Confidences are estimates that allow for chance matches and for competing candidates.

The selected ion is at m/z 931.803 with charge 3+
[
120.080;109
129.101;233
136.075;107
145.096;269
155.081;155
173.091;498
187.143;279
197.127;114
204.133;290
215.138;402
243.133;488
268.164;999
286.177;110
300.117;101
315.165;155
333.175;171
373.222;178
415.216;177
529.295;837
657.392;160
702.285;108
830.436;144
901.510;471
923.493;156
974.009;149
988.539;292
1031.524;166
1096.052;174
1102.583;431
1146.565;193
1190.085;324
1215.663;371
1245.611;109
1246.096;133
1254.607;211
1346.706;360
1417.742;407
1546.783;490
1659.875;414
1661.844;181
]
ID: ATIESTEDTSVIEAMLNSPFKPVEGK
ID confidence: 99%
Calculated monoisotopic mass: 2792.3790 Da
Explained intensity: 96%
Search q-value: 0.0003
Precursor neutral mass: 2792.387 Da
Stretches of unproven order: A1-T2, S10-V11, P19-F20, P22-V23, G25-K26
Annotation: 204.133: y(2), 333.175: y(3), 529.295: y(5), 657.392: y(6), 901.510: y(8), 988.539: y(9), 1102.583: y(10), 1215.663: y(11), 1346.706: y(12), 1417.742: y(13), 1546.783: y(14), 1659.875: y(15), 830.436: y(15) 2+, 923.493: y(17) 2+, 974.009: y(18) 2+, 1031.524: y(19) 2+, 1096.052: y(20) 2+, 1146.565: y(21) 2+, 1190.085: y(22) 2+, 1254.607: y(23) 2+, 173.091: b(2), 286.177: b(3), 415.216: b(4), 129.101: y(1)-H2O, 315.165: y(3)-H2O, 1245.611: y(23)-H2O 2+, 1246.096: y(23)-NH3 2+, 155.081: b(2)-H2O, 268.164: b(3)-H2O, 145.096: a(2), 187.143: int(TI-CO), 197.127: int(PV), 215.138: int(TI), 243.133: int(IE), 373.222: int(PFK), 120.080: imm(F)

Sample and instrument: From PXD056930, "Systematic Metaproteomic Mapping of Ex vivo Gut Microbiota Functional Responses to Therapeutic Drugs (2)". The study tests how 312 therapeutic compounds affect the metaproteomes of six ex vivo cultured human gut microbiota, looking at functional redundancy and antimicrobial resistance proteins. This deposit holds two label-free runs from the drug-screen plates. Sample conditions: organism: human gut metagenome; material: feces (ex vivo cultured gut microbiota). Peptides were generated by digestion with trypsin. Tandem mass spectra were obtained on Orbitrap Exploris 480 by means of HCD fragmentation.